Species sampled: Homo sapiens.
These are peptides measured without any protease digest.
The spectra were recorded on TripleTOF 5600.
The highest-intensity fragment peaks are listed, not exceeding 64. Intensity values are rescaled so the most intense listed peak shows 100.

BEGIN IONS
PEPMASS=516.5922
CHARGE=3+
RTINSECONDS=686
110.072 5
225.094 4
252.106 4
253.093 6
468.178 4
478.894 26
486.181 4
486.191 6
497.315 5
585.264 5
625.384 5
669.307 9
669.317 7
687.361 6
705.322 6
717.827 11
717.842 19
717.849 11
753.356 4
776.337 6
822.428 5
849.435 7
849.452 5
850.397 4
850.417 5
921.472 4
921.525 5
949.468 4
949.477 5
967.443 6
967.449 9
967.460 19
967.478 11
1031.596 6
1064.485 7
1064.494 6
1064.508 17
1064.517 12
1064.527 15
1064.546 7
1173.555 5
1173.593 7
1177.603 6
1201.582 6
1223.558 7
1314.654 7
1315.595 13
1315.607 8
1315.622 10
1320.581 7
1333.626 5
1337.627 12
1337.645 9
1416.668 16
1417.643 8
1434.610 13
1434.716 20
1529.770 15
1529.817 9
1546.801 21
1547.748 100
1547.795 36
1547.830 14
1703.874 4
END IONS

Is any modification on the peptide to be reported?
No reportable modification.

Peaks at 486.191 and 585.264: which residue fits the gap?
The difference is 99.073, which corresponds to valine (V), residue mass 99.068.

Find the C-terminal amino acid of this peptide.
That is threonine (T).

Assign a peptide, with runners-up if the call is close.
LPNGRVYYVDHNT, 99%

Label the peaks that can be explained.
110.072 H immonium | 478.894 y12^3 | 486.191 y4 | 585.264 y5 | 669.317 y11^2 | 717.842 y12^2 | 1177.603 b10 | 1314.654 b11 | 1337.627 y11 | 1416.668 y12-H2O | 1417.643 y12-NH3